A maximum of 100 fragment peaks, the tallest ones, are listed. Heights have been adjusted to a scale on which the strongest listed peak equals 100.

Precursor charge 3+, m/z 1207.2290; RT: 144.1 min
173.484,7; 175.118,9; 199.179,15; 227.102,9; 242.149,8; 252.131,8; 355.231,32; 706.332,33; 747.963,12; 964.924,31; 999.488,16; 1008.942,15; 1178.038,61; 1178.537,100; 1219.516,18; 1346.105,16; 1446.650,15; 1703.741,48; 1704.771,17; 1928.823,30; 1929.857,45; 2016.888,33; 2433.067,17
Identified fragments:
ion	m/z
y1 +R	175.118
y6	706.332
y9 +GHV	999.488
y14	1703.741
y16 +PQ[+0.9840]	1929.857
y17 +S	2016.888
y17++	1008.942
y20++ +PEI	1178.537
y23++ +YGD	1346.105
b3 +ILQ	355.231
a2	199.179
internal PE	227.102
internal LQ	242.149
First choice: ILQASTSEVYGDPEISPQ[+0.9840]PEEYWGHVNC[+57.0215]TGVR (prob. 0.85)
Modifications: deamidation on Q18 and carbamidomethylation on C28
Molecular formula: C158H235N41O55S
Calculated monoisotopic mass: 3618.6573 Da
Bonds covered: 9 of 31
Order not fixed by the main ion series: I1-Q3, A4-V9, Y10-D12, P13-I15, P17-Q18, P19-W23, G24-V26, N27-V31

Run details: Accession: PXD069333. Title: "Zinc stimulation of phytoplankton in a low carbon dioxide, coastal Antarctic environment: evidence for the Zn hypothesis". Conditions of this sample: organism: marine phytoplankton community (marine metagenome); material: seawater particulate biomass on GFF filter; setting: coastal Antarctic surface ocean, shipboard incubation; treatment: unamended control. Protein digestion was performed with trypsin. What were the spectra measured on? Orbitrap Fusion.